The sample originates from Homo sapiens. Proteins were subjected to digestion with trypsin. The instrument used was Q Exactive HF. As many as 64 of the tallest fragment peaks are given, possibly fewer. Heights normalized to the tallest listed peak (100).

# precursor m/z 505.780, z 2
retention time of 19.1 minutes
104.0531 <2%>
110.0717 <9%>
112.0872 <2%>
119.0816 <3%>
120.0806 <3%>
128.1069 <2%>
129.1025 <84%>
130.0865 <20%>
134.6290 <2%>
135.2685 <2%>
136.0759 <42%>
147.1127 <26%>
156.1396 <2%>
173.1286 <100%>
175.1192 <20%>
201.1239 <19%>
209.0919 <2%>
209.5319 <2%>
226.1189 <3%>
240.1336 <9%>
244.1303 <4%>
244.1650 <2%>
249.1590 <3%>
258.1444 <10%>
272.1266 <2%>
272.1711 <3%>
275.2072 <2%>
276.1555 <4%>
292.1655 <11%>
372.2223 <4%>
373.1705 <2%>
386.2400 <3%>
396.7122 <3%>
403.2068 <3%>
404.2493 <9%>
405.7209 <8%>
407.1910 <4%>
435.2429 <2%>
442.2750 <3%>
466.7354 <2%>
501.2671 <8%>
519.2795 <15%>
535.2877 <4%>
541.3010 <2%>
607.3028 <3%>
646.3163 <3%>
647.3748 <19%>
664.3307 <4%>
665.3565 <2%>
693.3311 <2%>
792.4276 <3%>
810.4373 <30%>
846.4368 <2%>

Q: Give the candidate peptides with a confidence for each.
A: SLYKDKEK
ID confidence: 99%

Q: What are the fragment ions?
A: 129.1025 is y1-H2O, 130.0865 is y1-NH3, 136.0759 is Imm-Y, 147.1127 is y1, 173.1286 is a2, 201.1239 is b2, 244.1303 is KD internal, 258.1444 is y2-H2O, 276.1555 is y2, 292.1655 is YK internal, 372.2223 is KDK internal, 373.1705 is DKE internal, 386.2400 is y3-H2O, 396.7122 is y6-H2O²⁺, 404.2493 is y3, 405.7209 is y6²⁺, 407.1910 is YKD internal, 501.2671 is y4-H2O, 519.2795 is y4, 535.2877 is YKDK internal, 607.3028 is b5, 647.3748 is y5, 792.4276 is y6-H2O, 810.4373 is y6, 846.4368 is b7-H2O

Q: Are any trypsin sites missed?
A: Missed after K4 and K6; count 2.